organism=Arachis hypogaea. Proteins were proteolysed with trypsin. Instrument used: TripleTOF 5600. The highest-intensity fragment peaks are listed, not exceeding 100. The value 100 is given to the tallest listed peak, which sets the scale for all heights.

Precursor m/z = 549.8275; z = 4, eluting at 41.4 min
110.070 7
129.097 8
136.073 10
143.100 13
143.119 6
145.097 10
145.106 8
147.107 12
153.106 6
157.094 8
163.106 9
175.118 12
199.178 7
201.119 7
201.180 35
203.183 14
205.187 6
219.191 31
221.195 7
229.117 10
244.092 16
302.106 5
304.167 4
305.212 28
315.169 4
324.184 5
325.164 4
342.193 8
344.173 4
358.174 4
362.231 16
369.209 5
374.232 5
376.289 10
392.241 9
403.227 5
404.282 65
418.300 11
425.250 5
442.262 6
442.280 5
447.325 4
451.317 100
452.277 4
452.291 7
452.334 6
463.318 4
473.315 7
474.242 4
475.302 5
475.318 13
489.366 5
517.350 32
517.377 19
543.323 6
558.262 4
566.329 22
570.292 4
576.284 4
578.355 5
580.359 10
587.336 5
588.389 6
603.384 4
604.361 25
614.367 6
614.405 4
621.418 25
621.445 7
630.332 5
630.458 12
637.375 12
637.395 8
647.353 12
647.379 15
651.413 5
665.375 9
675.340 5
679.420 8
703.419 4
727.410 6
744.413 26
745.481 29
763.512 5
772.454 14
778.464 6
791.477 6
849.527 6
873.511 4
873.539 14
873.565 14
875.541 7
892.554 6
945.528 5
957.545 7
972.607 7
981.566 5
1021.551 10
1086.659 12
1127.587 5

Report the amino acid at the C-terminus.
Lysine [K].

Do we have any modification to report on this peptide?
Yes, as follows: an iTRAQ 8-plex tag on the N-terminus and an iTRAQ 8-plex tag on K16.

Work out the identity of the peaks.
451.317 -> y(1) +K(+304.21), 621.418 -> y(3) +AV, 892.554 -> y(6) +DGV, 404.282 -> b(1) +(+304.21)-V, 630.458 -> b(3) +IL, 745.481 -> b(4) +D, 873.539 -> b(5) +Q, 972.607 -> b(6) +V, 1086.659 -> b(8) +GG, 376.289 -> a(1), 489.366 -> a(2), 244.092 -> int(ADG), 305.212 -> intact tag

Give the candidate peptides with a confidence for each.
(+304.21)-VILDQVGGFADGVAVK(+304.21) [99%]

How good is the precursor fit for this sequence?
The calculated m/z comes out at 549.8267, for an error of +1.5 ppm.

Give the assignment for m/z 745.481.
The peak at m/z 745.481 comes from b(4), that is, the first 4 residues (VILD), charge 1+.

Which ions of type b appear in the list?
b1, b3, b4, b5, b6 and b8.

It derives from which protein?
Threonine dehydratase (Ahy_A02g005563, A0A445E735), residues 351 to 366.